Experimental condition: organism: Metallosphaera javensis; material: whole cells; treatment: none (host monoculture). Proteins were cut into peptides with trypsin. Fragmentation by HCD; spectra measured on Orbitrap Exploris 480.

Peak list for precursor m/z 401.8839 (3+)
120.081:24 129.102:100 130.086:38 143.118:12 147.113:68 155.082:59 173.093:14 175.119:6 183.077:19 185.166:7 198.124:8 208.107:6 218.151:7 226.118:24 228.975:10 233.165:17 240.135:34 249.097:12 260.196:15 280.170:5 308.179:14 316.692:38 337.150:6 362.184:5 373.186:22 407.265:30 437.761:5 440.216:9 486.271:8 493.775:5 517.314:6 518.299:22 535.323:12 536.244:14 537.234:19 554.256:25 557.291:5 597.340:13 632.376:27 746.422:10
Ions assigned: 129.102: y1-H2O, 147.113: y1, 130.086: y1-NH3, 316.692: y5^2+, 407.265: y3, 632.376: y5, 554.256: b5-H2O, 226.118: internal-PQ, 120.081: imm(F), 373.186: internal-PQF, 518.299: y4-NH3, 183.077: b2-H2O, 260.196: y2, 308.179: y5-NH3^2+, 173.093: a2, 535.323: y4, 746.422: y6, 440.216: b4-H2O, 486.271: internal-PQFI, 198.124: internal-PQ-CO, 517.314: y4-H2O, 437.761: y7^2+, 493.775: y8-NH3^2+
Sequences that fit:
#1 EAEKNPQFIK (prob. 50%)
#2 EAEKNPQFLK (prob. 50%)
These differ only by I and L, which have the same mass.
Precursor neutral mass: 1202.630 Da